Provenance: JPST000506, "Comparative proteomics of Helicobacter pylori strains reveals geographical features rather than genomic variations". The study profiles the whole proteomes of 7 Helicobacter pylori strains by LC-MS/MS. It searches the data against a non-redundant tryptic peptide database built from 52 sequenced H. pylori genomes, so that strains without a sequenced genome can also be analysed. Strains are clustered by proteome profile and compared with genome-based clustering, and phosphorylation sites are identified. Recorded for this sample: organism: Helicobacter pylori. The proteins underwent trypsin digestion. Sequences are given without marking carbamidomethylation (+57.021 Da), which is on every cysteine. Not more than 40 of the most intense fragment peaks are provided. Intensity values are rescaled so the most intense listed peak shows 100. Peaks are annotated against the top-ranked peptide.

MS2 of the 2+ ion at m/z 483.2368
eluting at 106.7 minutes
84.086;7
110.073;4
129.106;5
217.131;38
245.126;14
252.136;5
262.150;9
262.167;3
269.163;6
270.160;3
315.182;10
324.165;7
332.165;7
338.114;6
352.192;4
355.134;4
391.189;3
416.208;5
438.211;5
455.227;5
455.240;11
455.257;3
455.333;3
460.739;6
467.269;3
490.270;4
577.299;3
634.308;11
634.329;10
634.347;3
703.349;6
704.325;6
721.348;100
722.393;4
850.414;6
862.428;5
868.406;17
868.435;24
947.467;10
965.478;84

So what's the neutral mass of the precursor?
964.459 Da, the result of (m/z minus 1.00728) times 2.

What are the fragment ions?
a2: 217.13
b2: 245.13
y2: 262.15
b3: 332.17
y3: 391.19
y4: 490.27
y5: 577.30
y6: 634.31
y7-H2O: 703.35
b7: 704.33
y7: 721.35
y8-H2O: 850.41
y8: 868.41

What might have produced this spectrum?
PFSGSVESR
Match confidence: 0.99
Other possibilities: n/a

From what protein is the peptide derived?
Large ribosomal subunit assembly factor BipA (bipA, O25225, Helicobacter pylori), residues 472 to 480.